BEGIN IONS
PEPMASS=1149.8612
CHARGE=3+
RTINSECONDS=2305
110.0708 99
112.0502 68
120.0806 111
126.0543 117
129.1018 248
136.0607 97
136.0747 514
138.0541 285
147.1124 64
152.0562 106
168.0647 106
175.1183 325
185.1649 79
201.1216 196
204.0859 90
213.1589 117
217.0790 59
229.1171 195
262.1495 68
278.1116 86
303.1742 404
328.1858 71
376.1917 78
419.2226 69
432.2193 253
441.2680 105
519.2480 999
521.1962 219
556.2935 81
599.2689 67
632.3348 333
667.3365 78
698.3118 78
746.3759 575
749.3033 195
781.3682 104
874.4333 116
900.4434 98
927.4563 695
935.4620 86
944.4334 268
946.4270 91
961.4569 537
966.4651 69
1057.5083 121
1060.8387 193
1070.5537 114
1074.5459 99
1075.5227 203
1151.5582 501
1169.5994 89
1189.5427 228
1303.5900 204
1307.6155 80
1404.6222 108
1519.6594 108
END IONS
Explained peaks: y1 +R 175.1183, y2 +Q 303.1742, y3 +E 432.2193, y4 +S 519.2480, y5 +L 632.3348, y6 +N 746.3759, y7 +Q 874.4333, y9 +NS 1075.5227, y10 +N 1189.5427, y11 +N 1303.5900, y12 +T 1404.6222, y13 +D 1519.6594, b2 +YN 278.1116, b4 +QD 521.1962, b6 +ID 749.3033, b8 +LV 961.4569, b9 +L 1074.5459, b8-NH3 944.4334, b9-NH3 1057.5083, internal LV-CO 185.1649, internal LS 201.1216, internal LV 213.1589, internal TD 217.0790, internal DI 229.1171, internal DLV 328.1858, internal IDLV 441.2680, immonium Y 136.0747
Interpretation: YNQDIDLVLVSTYTDSTDTNNNSQNLSEQR - firm, 99%
Modifications: none | Elemental formula: C142H223N41O59 | Error: -2.7 ppm | Intensity explained: 63% | Bond coverage: 17 of 29 | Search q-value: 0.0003 | Protein: Sodium-type flagellar protein MotY (VC_1008, Q9KT95) | Species: Vibrio cholerae | Precursor neutral mass: 3446.562 Da | Order taken from the database: Y1-N2, Q3-D4, I5-D6, L7-V8, V10-T17, N22-S23

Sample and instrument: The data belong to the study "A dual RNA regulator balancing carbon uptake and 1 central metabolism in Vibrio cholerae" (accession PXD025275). Species sampled: Vibrio cholerae O1 biovar El Tor str. N16961. Experimental condition: material: cell lysate immunoprecipitate; genotype: wild type with empty vector control; treatment: anti-FLAG pull-down; medium: LB; time: mid-log phase. The protein sample was treated with trypsin for digestion. Fragmentation was carried out by HCD, with Q Exactive Plus as the instrument.